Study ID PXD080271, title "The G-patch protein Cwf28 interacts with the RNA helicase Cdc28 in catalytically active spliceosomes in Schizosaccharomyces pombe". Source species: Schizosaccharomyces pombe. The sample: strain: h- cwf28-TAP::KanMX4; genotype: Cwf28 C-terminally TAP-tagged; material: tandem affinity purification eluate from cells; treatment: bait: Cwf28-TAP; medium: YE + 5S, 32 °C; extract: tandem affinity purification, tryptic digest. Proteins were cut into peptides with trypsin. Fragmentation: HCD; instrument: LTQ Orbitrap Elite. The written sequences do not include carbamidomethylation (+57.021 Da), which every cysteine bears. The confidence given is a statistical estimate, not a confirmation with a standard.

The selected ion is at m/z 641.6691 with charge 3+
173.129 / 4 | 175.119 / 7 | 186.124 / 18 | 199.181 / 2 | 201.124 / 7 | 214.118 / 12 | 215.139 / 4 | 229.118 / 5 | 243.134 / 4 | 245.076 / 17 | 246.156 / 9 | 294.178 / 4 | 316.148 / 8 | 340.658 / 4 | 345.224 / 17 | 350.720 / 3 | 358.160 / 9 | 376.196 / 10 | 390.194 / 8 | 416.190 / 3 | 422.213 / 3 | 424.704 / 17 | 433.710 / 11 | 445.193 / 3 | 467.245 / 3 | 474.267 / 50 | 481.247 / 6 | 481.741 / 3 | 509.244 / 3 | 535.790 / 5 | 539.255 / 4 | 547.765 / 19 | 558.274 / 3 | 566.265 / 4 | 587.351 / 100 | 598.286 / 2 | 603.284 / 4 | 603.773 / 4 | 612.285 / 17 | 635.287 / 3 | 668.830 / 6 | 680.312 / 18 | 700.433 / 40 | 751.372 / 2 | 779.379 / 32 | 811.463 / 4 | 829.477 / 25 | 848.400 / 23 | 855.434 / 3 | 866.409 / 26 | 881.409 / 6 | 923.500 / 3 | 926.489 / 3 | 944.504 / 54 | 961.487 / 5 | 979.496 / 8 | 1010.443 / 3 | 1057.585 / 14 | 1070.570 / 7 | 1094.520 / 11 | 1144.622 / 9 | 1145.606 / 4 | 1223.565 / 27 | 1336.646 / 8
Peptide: NVAHSGNVSLDEIIEVAR (prob. 0.99)
Modifications: none
Chemical formula: C81H135N25O29
Monoisotopic mass: 1921.9858 Da
Mass error: -0.1 ppm
Intensity explained: 92%
Backbone bonds with an ion: 15 of 17
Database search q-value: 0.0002
Neutral mass: 1921.985 Da
Stretches of unproven order: N1-V2, A3-H4
Assignments:
173.129 / 4 <internal SL-CO> | 175.119 / 7 <y1> | 186.124 / 18 <a2> | 199.181 / 2 <?> | 201.124 / 7 <internal SL> | 214.118 / 12 <b2> | 215.139 / 4 <internal EI-CO> | 229.118 / 5 <internal LD> | 243.134 / 4 <internal EI> | 245.076 / 17 <internal DE> | 246.156 / 9 <y2> | 294.178 / 4 <y5++> | 316.148 / 8 <internal SLD> | 340.658 / 4 <b7++> | 345.224 / 17 <y3> | 350.720 / 3 <y6++> | 358.160 / 9 <internal LDE> | 376.196 / 10 <?> | 390.194 / 8 <b8++> | 416.190 / 3 <?> | 422.213 / 3 <b4> | 424.704 / 17 <b9-H2O++> | 433.710 / 11 <b9++> | 445.193 / 3 <internal SLDE> | 467.245 / 3 <?> | 474.267 / 50 <y4> | 481.247 / 6 <b10-H2O++> | 481.741 / 3 <b10-NH3++> | 509.244 / 3 <b5> | 535.790 / 5 <?> | 539.255 / 4 <b11-NH3++> | 547.765 / 19 <b11++> | 558.274 / 3 <?> | 566.265 / 4 <b6> | 587.351 / 100 <y5> | 598.286 / 2 <?> | 603.284 / 4 <b12-H2O++> | 603.773 / 4 <b12-NH3++> | 612.285 / 17 <b12++> | 635.287 / 3 <?> | 668.830 / 6 <b13++> | 680.312 / 18 <b7> | 700.433 / 40 <y6> | 751.372 / 2 <?> | 779.379 / 32 <b8> | 811.463 / 4 <y7-H2O> | 829.477 / 25 <y7> | 848.400 / 23 <b9-H2O> | 855.434 / 3 <?> | 866.409 / 26 <b9> | 881.409 / 6 <?> | 923.500 / 3 <?> | 926.489 / 3 <y8-H2O> | 944.504 / 54 <y8> | 961.487 / 5 <b10-H2O> | 979.496 / 8 <b10> | 1010.443 / 3 <?> | 1057.585 / 14 <y9> | 1070.570 / 7 <?> | 1094.520 / 11 <b11> | 1144.622 / 9 <y10> | 1145.606 / 4 <?> | 1223.565 / 27 <b12> | 1336.646 / 8 <b13>